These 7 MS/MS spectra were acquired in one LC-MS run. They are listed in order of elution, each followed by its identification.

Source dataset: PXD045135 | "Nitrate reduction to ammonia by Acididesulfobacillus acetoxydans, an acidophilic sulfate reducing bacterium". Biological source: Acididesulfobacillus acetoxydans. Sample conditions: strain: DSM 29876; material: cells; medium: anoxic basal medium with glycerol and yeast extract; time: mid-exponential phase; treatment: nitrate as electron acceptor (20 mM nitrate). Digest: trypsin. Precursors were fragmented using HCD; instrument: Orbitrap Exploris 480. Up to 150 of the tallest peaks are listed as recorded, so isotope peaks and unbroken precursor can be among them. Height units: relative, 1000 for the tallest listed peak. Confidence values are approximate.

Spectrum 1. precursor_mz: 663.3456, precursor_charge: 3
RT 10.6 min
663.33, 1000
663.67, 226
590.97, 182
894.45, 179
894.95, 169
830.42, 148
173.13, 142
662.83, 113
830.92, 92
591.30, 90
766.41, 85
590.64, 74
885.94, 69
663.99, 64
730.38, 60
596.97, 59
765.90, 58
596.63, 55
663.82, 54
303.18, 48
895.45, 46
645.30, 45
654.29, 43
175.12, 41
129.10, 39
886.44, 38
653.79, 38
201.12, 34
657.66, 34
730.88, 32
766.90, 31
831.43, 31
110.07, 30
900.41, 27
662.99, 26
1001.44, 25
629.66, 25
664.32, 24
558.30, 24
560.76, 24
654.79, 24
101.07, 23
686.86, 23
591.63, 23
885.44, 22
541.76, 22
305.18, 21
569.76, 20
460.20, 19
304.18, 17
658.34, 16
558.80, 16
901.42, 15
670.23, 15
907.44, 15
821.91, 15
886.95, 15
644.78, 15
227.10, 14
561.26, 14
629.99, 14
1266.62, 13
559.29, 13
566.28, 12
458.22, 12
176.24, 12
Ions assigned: 101.07 immonium Q, 173.13 a2, 175.12 y1, 201.12 b2, 458.22 b4, 558.30 y10++, 558.80 y10++ iso1, 596.63 y16+++, 596.97 y16+++ iso1, 629.66 y17+++, 629.99 y17+++ iso1, 657.66 p-NH3+++, 686.86 y12++, 730.38 y13++, 730.88 y13++ iso1, 765.90 y14++, 766.41 y14++ iso1, 766.90 y14++ iso2, 821.91 y15-NH3++, 830.42 y15++, 830.92 y15++ iso1, 831.43 y15++ iso2, 885.44 y16-H2O++, 885.94 y16-NH3++, 886.44 y16-NH3++ iso1, 886.95 y16-NH3++ iso2, 894.45 y16++, 894.95 y16++ iso1, 895.45 y16++ iso2
Sequence: TVQEASKEGAVREEALDR
Conf.: 0.90
Lower-ranked matches: none
Molecular formula: C81H138N26O32
Bond coverage: 8 of 17
Protein match: Chromosome partition protein Smc (smc, A0A8S0WHI2)
Order not fixed by the main ion series: K7-E8, G9-D17

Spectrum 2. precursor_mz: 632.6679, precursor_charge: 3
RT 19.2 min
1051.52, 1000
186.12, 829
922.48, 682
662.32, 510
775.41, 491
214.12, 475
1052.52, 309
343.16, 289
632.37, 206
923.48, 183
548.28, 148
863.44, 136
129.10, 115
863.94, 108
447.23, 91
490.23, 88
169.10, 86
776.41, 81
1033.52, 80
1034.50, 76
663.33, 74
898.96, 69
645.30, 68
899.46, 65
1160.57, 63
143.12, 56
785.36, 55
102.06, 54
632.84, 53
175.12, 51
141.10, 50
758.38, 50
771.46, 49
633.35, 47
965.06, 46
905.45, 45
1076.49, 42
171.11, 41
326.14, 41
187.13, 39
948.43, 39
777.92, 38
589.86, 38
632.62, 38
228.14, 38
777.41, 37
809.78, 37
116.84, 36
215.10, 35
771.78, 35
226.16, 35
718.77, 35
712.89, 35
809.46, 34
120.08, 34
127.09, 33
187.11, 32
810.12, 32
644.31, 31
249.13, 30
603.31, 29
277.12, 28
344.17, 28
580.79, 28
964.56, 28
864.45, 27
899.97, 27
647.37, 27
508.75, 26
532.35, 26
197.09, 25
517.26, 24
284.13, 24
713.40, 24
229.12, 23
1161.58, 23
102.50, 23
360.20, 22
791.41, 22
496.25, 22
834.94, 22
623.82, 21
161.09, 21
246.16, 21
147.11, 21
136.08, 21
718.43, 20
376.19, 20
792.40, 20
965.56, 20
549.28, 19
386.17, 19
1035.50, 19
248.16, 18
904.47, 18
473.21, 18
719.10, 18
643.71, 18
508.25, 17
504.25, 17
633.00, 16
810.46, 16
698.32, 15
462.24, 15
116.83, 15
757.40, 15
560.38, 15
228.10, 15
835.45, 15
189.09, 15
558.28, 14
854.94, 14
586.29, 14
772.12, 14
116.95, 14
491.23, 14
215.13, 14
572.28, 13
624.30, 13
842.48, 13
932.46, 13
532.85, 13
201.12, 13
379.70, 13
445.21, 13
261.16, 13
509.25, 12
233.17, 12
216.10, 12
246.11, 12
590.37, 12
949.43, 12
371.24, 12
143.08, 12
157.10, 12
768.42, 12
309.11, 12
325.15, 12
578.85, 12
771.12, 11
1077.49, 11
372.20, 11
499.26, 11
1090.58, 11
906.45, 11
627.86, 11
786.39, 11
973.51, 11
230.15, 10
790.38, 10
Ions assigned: 102.06 immonium E, 143.12 a2, 171.11 b2, 175.12 y1, 228.14 b3, 325.15 b4-H2O, 343.16 b4, 344.17 b4 iso1, 532.35 y9++, 532.85 y9++ iso1, 589.86 y10++, 590.37 y10++ iso1, 647.37 y11++, 712.89 y12++, 713.40 y12++ iso1, 768.42 y13-H2O++, 834.94 y14++, 854.94 y15-NH3++, 863.44 y15++, 863.94 y15++ iso1, 864.45 y15++ iso2, 898.96 y16++, 899.46 y16++ iso1, 899.97 y16++ iso2
Sequence: VAGDEMDDAIVAHIKRR
Conf.: 0.90
Lower-ranked matches: none
Molecular formula: C79H134N26O26S
Bond coverage: 9 of 16
Protein match: Cell shape-determining protein MreB (mreB, A0A8S0W1K4)
Order not fixed by the main ion series: A9-R16
Apparently also in the isolation window: NVEFLNTSNAR, 2+, precursor 632.82. Ions: 214.12 b2, 246.16 y2, 360.20 y3, 447.23 y4, 490.23 b4, 548.28 y5, 603.31 b5, 662.32 y6, 775.41 y7, 922.48 y8, 1051.52 y9

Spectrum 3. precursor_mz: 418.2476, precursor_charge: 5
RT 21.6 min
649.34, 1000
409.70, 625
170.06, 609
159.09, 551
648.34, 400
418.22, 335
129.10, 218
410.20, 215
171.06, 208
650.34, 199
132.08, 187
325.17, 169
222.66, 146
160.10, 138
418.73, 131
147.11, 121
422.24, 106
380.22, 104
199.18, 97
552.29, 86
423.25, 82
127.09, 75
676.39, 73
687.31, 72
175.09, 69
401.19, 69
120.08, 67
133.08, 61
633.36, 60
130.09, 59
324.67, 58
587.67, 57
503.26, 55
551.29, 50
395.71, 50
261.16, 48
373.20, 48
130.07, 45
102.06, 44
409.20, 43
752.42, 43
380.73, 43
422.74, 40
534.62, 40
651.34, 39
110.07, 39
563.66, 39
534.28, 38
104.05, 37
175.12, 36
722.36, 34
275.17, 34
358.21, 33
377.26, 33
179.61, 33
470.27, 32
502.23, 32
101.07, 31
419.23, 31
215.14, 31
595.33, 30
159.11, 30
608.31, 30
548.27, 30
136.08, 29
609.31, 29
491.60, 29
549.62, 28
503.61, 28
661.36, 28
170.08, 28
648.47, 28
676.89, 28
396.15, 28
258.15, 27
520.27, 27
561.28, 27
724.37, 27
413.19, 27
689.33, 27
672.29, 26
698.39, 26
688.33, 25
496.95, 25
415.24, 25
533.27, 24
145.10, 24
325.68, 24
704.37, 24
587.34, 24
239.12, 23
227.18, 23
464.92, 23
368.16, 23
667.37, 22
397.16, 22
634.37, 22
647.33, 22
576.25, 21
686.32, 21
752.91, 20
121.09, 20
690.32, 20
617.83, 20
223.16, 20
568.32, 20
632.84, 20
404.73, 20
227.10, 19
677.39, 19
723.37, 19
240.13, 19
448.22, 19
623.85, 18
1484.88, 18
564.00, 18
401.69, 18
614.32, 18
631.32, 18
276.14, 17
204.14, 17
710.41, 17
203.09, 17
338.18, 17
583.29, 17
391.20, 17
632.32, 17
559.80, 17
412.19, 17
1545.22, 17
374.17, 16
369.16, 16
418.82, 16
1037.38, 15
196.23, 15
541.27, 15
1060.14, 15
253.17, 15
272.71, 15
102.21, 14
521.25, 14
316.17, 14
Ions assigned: 110.07 immonium H, 129.10 y1-H2O, 130.09 y1-NH3, 147.11 y1, 179.61 y4++, 199.18 a2, 204.14 y2, 227.18 b2, 261.16 y3, 358.21 y4, 415.24 y5, 496.95 y14+++, 563.66 y16+++, 587.34 y17+++, 676.39 y13++, 676.89 y13++ iso1, 677.39 y13++ iso2
Sequence: IITASIHPDKIRDVIGPGGK
Conf.: 0.90
Lower-ranked matches: none
Molecular formula: C93H159N27O27
Bond coverage: 10 of 19
Protein match: Polyribonucleotide nucleotidyltransferase (pnp, A0A8S0WH99)
Order not fixed by the main ion series: S5-I6, P8-I15

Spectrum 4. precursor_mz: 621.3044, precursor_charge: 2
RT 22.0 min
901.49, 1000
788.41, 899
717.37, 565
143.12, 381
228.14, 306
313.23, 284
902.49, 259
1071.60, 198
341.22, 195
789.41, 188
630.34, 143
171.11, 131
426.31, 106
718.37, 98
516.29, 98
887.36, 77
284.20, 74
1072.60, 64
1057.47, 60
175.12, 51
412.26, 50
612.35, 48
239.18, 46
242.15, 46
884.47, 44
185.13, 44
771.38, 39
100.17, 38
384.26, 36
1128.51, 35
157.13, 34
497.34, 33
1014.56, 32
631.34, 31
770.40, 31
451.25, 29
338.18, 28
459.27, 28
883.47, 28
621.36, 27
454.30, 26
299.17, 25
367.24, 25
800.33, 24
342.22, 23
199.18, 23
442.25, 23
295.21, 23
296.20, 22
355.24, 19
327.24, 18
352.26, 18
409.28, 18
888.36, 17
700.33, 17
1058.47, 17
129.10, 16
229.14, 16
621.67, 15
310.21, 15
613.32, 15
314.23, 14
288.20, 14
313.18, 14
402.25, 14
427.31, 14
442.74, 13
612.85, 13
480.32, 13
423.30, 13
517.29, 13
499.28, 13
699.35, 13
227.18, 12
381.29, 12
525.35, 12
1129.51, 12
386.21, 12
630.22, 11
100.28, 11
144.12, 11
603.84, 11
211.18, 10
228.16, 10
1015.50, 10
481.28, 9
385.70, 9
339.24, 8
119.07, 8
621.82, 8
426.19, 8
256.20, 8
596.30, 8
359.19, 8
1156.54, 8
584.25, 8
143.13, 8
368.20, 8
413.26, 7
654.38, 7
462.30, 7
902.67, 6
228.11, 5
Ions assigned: 157.13 a2, 175.12 y1, 185.13 b2, 242.15 b3, 327.24 a4, 338.18 y2, 355.24 b4, 584.25 y4, 771.38 b8-H2O, 800.33 y6, 887.36 y7, 888.36 y7 iso1, 1057.47 y9, 1058.47 y9 iso1, 1128.51 y10, 1129.51 y10 iso1
Sequence: IAGLSSEMDYR
Conf.: 0.90
Lower-ranked matches: none
Molecular formula: C52H84N14O19S
Bond coverage: 8 of 10
Protein match: Dihydrolipoyl dehydrogenase (DEACI_0206, A0A8S0Y4F7)
Order not fixed by the main ion series: S6-E7, M8-D9
Apparently also in the isolation window: GIGILASNGGNIR, 2+, precursor 621.36. Ions: 171.11 b2, 228.14 b3, 288.20 y2, 341.22 b4, 402.25 y3, 454.30 b5, 459.27 y4, 516.29 y5, 525.35 b6, 630.34 y6, 717.37 y7, 788.41 y8, 901.49 y9, 1071.60 y11

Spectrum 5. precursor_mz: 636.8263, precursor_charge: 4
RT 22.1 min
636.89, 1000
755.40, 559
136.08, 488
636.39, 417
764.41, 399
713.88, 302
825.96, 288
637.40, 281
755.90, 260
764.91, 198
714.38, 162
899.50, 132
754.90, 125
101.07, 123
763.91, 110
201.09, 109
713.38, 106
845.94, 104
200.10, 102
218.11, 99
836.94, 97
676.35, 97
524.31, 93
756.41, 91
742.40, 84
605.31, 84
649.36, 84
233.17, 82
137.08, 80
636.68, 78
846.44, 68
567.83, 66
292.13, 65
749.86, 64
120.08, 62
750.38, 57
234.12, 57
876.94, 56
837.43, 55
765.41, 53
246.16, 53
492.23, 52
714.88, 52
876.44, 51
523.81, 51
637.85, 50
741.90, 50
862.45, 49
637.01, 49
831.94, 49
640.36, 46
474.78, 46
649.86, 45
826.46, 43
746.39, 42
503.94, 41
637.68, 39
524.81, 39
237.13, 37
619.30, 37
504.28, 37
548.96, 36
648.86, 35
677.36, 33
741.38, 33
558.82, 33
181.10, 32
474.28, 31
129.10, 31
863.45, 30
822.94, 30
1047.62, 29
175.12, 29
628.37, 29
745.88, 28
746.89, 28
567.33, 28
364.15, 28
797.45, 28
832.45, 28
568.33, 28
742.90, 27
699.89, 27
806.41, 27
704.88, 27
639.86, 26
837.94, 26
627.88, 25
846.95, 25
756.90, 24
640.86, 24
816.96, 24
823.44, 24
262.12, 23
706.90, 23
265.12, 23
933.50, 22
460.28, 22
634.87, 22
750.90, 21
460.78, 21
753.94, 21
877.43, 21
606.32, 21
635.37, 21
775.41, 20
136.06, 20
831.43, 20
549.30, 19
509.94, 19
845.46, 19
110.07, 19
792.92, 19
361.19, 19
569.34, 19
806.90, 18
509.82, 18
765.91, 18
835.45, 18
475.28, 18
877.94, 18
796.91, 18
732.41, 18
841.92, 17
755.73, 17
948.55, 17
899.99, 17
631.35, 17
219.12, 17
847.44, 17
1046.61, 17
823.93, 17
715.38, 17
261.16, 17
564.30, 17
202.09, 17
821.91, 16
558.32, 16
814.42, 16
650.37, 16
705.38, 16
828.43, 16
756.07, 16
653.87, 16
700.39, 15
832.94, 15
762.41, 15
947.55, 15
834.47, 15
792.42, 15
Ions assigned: 101.07 immonium Q, 120.08 immonium F, 175.12 y1, 181.10 y3++, 234.12 a2, 246.16 y2, 262.12 b2, 361.19 y3, 492.23 y4, 605.31 y5, 676.35 y6, 677.36 y6 iso1, 749.86 b14++, 775.41 y7, 806.41 b15++, 806.90 b15++ iso1, 841.92 b16++, 862.45 y8, 863.45 y8 iso1, 876.44 b17-H2O++, 876.94 b17-H2O++ iso1, 877.43 b17-H2O++ iso2, 877.94 b17-H2O++ iso3, 933.50 y9
Sequence: NFPNREGSKPGEGQIASVALMDAR
Conf.: 0.90
Lower-ranked matches: none
Molecular formula: C107H174N34O36S
Bond coverage: 11 of 23
Protein match: 3-isopropylmalate dehydratase (DEACI_0558, A0A8S0XX40)
Order not fixed by the main ion series: N1-F2, P3-Q14

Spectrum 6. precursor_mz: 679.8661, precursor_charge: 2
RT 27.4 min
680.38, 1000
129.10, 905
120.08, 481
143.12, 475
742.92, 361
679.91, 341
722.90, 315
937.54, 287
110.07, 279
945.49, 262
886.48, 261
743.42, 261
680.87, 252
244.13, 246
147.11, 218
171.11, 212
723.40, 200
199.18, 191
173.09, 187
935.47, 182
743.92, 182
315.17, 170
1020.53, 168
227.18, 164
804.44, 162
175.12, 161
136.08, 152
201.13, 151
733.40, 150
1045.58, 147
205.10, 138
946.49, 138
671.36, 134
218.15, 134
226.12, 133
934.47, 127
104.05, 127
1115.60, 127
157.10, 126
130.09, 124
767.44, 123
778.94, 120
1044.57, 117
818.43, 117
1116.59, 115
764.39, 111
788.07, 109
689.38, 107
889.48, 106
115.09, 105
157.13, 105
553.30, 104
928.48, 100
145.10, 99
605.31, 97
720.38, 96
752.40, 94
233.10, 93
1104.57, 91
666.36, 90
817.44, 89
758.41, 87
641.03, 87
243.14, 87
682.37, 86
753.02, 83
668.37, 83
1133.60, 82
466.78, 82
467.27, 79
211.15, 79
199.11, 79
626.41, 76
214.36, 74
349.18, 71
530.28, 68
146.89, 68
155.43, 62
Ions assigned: 129.10 y1-H2O, 130.09 y1-NH3, 145.10 a2, 147.11 y1, 173.09 b2, 226.12 b3-H2O, 244.13 b3, 315.17 b4, 671.36 p-NH3++, 928.48 y8-NH3, 945.49 y8, 946.49 y8 iso1, 1044.57 y9, 1115.60 y10
Sequence: TAAAVEDELAQLK
Conf.: 0.90
Lower-ranked matches: none
Molecular formula: C58H99N15O22
Bond coverage: 5 of 12
Protein match: PspA/IM30 family (DEACI_2451, A0A8S0WGD1)
Order not fixed by the main ion series: T1-A2, E6-L12

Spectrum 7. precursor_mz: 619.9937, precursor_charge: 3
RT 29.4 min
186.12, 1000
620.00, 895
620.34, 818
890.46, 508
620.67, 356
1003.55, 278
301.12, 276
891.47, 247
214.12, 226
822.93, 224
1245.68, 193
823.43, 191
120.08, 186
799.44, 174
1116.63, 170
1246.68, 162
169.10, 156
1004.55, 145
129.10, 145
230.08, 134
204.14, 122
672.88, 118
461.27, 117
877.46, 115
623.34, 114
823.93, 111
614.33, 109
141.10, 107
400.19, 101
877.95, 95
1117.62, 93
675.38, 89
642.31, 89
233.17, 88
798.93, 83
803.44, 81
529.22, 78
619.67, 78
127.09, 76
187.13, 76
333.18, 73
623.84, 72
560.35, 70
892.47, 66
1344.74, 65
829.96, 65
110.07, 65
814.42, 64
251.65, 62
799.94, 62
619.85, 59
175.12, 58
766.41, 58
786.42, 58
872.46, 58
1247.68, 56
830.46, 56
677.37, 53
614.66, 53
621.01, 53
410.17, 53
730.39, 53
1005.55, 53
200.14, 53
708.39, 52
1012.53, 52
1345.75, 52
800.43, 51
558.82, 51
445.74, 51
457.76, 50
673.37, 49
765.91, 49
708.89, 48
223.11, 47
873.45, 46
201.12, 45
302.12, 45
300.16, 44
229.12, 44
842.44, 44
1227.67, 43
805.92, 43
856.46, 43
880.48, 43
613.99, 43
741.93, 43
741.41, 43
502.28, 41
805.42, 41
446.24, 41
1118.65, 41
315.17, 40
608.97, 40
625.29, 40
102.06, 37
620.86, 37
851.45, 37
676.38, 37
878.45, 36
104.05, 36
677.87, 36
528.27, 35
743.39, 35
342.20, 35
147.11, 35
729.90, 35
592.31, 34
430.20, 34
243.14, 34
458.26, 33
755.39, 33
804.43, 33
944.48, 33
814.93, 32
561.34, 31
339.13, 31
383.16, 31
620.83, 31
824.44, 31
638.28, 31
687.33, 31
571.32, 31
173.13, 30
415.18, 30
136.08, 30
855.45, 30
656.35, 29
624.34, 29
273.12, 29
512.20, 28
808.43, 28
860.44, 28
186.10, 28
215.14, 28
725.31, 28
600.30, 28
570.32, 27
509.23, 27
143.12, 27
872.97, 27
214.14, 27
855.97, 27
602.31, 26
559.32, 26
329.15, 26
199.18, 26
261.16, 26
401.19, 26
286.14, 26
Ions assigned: 102.06 immonium E, 129.10 y1-H2O, 147.11 y1, 173.13 internal IS-CO, 186.12 a2, 187.13 a2 iso1, 201.12 internal IS, 204.14 y2, 214.12 b2, 215.14 internal EL-CO, 229.12 internal VE, 230.08 internal ND, 243.14 internal EL, 286.14 internal DAV, 300.16 internal AVE, 301.12 internal NDA, 302.12 internal NDA iso1, 315.17 y3-H2O, 329.15 internal VND, 333.18 y3, 342.20 internal VEL, 400.19 internal VNDA, 401.19 internal VNDA iso1, 430.20 internal SQDV, 445.74 y8++, 446.24 y8++ iso1, 461.27 y4, 502.28 y9++, 558.82 y10++, 560.35 y5, 561.34 y5 iso1, 613.99 p-H2O+++, 623.34 y11++, 672.88 y12++, 673.37 y12++ iso1, 708.39 y13++, 708.89 y13++ iso1, 725.31 b7-NH3, 765.91 y14++, 766.41 y14++ iso1, 814.42 y15-NH3++, 814.93 y15-NH3++ iso1, 822.93 y15++, 823.43 y15++ iso1, 823.93 y15++ iso2, 824.44 y15++ iso3, 872.46 y16++, 872.97 y16++ iso1, 890.46 y8, 891.47 y8 iso1, 892.47 y8 iso2, 1003.55 y9, 1004.55 y9 iso1, 1005.55 y9 iso2, 1116.63 y10, 1227.67 y11-H2O, 1245.68 y11, 1246.68 y11 iso1, 1247.68 y11 iso2, 1344.74 y12, 1345.75 y12 iso1
Sequence: NVNDAVELISQDVKEGK
Conf.: 0.99
Lower-ranked matches: none
Molecular formula: C78H132N22O30
Bond coverage: 14 of 16
Protein match: Basic membrane protein (DEACI_0588, A0A8S0XX55)
Order not fixed by the main ion series: S10-D12